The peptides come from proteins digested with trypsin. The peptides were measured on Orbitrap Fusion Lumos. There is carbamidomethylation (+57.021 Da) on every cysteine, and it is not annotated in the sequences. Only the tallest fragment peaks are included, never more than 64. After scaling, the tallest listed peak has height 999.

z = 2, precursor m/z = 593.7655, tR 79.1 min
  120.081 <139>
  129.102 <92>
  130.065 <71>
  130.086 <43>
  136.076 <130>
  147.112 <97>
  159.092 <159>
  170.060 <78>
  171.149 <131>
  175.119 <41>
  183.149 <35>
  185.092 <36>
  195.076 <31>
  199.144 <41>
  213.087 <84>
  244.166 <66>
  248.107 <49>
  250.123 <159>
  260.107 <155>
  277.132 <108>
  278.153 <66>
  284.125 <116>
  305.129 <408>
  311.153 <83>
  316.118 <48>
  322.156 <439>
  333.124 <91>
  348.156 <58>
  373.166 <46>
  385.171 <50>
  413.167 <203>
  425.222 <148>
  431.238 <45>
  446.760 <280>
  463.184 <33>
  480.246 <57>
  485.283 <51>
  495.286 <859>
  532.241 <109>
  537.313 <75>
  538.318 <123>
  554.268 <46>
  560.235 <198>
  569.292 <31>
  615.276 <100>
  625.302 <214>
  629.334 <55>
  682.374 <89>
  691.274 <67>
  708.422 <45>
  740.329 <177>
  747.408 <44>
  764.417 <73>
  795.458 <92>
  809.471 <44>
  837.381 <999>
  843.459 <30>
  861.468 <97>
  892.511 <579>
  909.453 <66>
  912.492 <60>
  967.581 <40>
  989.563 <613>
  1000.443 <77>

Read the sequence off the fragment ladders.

The precursor at m/z 593.7655, charge 2+, has a neutral mass of 1185.516 Da.

Here is the y series, read from the C-terminus and starting from water plus a proton (19.018):
y1 147.112: +128.094 = K
y2 278.153: +131.041 = M
y3 425.222: +147.069 = F
y4 554.268: +129.046 = E
y5 625.302: +71.034 = A
y6 740.329: +115.027 = D
y7 837.381: +97.052 = P
y8 1000.443: +163.062 = Y
Final y -> MH+: 186.08 = W

The matched peptide reads WYPDAEFMK and has a calculated mass of 1185.516 Da.

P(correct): 0.99
Fragment ions: 147.112: y(1) +K, 278.153: y(2) +M, 425.222: y(3) +F, 554.268: y(4) +E, 625.302: y(5) +A, 740.329: y(6) +D, 837.381: y(7) +P, 1000.443: y(8) +Y, 129.102: y(1)-H2O, 130.086: y(1)-NH3, 322.156: a(2), 284.125: int(PDA), 348.156: int(AEF), 413.167: int(PDAE), 463.184: int(DAEF), 560.235: int(PDAEF), 691.274: int(PDAEFM), 120.081: imm(F), 136.076: imm(Y), 159.092: imm(W)